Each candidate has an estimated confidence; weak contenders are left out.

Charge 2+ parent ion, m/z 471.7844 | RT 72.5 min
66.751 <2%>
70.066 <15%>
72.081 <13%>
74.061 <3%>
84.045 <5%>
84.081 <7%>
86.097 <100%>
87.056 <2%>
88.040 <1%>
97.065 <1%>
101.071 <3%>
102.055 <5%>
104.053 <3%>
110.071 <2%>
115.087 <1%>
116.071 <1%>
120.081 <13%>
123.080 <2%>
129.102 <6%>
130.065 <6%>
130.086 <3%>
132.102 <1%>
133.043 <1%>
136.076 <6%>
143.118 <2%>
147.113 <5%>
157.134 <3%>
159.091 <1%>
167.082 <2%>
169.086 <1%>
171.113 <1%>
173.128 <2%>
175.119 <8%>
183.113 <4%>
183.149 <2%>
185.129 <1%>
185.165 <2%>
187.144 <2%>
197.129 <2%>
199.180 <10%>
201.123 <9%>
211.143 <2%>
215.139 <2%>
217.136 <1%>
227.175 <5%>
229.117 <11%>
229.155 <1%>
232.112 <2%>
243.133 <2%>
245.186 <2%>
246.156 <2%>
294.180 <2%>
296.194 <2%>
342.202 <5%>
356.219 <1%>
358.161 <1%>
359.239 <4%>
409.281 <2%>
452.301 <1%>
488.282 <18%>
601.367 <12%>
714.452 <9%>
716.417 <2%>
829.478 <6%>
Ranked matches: {"LDLIEIAR": "99%"}
PTMs: none
Calculated mass: 941.5546 Da
Precursor mass error: -0.4 ppm
Matched intensity: 62%
Interpreted peaks:
86.10  L/I immonium
488.28  y4
601.37  y5
229.12  b2
199.18  internal LI-CO
714.45  y6
201.12  a2
175.12  y1
829.48  y7
342.20  b3
84.05  E-H2O immonium
227.18  internal LI
102.06  E immonium
359.24  y3
157.13  internal IA-CO
243.13  internal IE
215.14  internal IE-CO
246.16  y2
185.13  internal IA
88.04  D immonium
356.22  internal LIE

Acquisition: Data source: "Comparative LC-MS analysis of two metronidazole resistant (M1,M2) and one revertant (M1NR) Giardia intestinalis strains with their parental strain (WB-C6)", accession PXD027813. Organism of origin: Giardia lamblia ATCC 50803. Sample details: material: trophozoite cells; medium: TYI-S-33; strain: WB-C6; genotype: parental, metronidazole sensitive. Protease used: trypsin. The measurements used Q Exactive Plus as the mass spectrometer and HCD for fragmentation.